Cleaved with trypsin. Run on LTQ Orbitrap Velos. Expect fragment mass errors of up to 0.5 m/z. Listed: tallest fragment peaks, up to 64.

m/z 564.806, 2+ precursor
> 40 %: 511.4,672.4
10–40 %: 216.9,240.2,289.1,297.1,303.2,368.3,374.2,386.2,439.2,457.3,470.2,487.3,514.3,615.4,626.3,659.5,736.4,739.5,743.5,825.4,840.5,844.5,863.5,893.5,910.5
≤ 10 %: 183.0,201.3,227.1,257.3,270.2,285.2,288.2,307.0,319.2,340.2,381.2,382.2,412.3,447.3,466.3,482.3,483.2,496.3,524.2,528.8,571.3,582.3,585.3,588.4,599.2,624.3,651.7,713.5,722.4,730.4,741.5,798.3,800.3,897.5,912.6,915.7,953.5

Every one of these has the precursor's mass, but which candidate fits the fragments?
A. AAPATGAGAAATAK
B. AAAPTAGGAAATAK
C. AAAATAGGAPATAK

C

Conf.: almost certain
Peak annotations:
319.2: y3
487.3: y5
615.4: y7
672.4: y8
743.5: y9
844.5: y10
285.2: b4
386.2: b5
457.3: b6
514.3: b7
571.3: b8
739.5: b10
897.5: y11-H2O
368.3: b5-H2O
496.3: b7-H2O
624.3: b9-H2O
722.4: b10-NH3
893.5: b12-H2O
257.3: a4